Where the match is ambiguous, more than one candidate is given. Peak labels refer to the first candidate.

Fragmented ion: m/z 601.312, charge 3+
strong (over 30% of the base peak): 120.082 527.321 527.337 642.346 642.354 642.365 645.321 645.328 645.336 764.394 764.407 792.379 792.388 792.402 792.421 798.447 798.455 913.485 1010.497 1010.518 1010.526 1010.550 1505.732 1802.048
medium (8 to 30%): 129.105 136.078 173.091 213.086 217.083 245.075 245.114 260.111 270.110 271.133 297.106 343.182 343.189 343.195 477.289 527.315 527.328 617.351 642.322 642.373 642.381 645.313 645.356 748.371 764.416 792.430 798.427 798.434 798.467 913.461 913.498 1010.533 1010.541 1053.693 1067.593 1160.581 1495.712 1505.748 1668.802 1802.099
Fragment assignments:
immonium F 120.082
y2 173.091
int. PDG 270.110
y5 527.328
y6 642.354
b6 645.328
a7 764.407
b7 792.402
y15-H2O^2 798.427
y8 798.447
y9 913.485
y10 1010.526
b11 1160.581
Shortlist: {"TSRATQFPDGVDVRVPG": "good, 90%"}
Formula: C77H124N24O26 | Calculated monoisotopic mass: 1800.9119 Da | Share of listed intensity explained: 29% | Cleavages seen: 7 of 16 | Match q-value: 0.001 | From protein: Lysosomal phospholipase A and acyltransferase (PLA2G15, Q8NCC3)

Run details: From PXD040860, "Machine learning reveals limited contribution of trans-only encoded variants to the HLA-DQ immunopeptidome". The sample was taken from Homo sapiens. Sample conditions: run type: fraction series; strain: IHW09084; material: HLA-homozygous B lymphoblastoid cells; medium: RPMI with 15% fetal bovine serum and sodium pyruvate; extract: HLA-DQ-bound peptides (SPVL3 antibody affinity eluate); fraction: RP-HPLC fraction 20. Undigested sample; no protease applied. Data acquired on TripleTOF 5600.